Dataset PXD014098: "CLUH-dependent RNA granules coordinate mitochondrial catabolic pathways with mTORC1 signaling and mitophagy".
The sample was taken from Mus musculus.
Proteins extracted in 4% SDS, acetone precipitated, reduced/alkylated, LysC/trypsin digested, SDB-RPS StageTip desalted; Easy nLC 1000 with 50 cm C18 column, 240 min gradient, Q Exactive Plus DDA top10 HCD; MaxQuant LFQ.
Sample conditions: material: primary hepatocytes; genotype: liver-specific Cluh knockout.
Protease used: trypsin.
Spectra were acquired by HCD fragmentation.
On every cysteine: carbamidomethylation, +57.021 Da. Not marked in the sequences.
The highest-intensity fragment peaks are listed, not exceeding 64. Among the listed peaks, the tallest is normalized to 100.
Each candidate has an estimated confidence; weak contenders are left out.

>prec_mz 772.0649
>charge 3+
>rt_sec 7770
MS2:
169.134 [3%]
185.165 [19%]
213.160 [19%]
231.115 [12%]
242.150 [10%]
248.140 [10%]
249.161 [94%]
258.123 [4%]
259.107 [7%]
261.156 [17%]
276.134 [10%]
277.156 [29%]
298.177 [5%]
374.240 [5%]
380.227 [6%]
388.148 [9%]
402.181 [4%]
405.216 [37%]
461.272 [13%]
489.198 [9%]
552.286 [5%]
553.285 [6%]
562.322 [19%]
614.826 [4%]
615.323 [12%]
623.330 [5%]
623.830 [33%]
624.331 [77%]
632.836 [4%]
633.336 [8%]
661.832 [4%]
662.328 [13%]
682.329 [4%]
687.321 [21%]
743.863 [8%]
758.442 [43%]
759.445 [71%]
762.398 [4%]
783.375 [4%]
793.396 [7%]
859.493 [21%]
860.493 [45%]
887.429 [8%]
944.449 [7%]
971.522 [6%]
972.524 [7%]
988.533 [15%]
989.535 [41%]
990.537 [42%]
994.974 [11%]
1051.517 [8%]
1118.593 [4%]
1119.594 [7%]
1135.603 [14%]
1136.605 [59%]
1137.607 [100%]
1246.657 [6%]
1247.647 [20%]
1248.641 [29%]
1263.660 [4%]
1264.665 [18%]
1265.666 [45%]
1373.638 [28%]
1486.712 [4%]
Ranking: {"LVITNGMVIPNYSSRTEYEK": "90%"}
Elemental formula: C102H164N26O33S
Monoisotopic mass: 2313.1675 Da
Precursor error: +2.3 ppm
Backbone bonds with an ion: 7 of 19
Observed mass: 2313.173 Da
Peak assignments: 1373.638 y11+, 687.321 y11++, 1486.712 y12+, 743.863 y12++, 793.396 y13++, 887.429 y15++, 944.449 y16++, 994.974 y17++, 1051.517 y18++, 213.160 b2+, 185.165 a2+